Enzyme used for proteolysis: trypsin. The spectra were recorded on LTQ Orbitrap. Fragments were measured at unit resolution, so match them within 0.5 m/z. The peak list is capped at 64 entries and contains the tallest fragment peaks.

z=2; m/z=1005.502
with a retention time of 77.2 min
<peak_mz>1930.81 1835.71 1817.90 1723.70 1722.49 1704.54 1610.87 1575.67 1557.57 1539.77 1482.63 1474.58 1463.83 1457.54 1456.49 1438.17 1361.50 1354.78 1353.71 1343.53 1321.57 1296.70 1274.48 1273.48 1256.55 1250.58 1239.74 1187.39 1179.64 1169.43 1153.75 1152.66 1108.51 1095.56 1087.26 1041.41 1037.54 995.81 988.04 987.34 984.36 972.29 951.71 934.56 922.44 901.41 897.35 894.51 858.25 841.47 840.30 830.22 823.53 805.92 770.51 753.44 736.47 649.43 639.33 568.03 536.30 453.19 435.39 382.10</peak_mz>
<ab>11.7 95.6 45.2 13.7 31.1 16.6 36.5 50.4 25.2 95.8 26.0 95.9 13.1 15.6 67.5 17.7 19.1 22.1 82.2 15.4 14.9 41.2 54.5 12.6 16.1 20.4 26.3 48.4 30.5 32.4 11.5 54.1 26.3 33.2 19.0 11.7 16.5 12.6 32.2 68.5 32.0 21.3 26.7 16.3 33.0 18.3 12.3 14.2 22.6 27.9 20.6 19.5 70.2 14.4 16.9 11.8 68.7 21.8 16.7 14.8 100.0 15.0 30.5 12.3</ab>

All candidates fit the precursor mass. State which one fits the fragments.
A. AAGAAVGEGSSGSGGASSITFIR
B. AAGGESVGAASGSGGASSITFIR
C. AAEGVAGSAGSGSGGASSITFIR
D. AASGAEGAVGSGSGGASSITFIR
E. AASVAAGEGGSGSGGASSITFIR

AASVAAGEGGSGSGGASSITFIR, labeled E.

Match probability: 0.99
Ion assignments: b5-H2O = 382.10 | y3 = 435.39 | b6-H2O = 453.19 | y4 = 536.30 | y12-H2O(2+) = 568.03 | b8-H2O = 639.33 | y5 = 649.43 | y6 = 736.47 | b10-H2O = 753.44 | y17(2+) = 770.51 | y18(2+) = 805.92 | y7 = 823.53 | b11-H2O = 840.30 | y19(2+) = 841.47 | b11 = 858.25 | y8 = 894.51 | b12-H2O = 897.35 | y21(2+) or y9-NH3 = 934.56 | y9 = 951.71 | b13-H2O = 984.36 | b14-H2O = 1041.41 | y11 = 1095.56 | y12 = 1152.66 | y12 13C = 1153.75 | b16-H2O = 1169.43 | b16 = 1187.39 | y13 = 1239.74 | b17-H2O = 1256.55 | b17 = 1274.48 | y14 = 1296.70 | b18-H2O = 1343.53 | y15 = 1353.71 | y15 13C = 1354.78 | b18 = 1361.50 | b19 = 1474.58 | y16 = 1482.63 | y17 = 1539.77 | b20-H2O = 1557.57 | b20 = 1575.67 | y18 = 1610.87 | b22-H2O = 1817.90 | b22 = 1835.71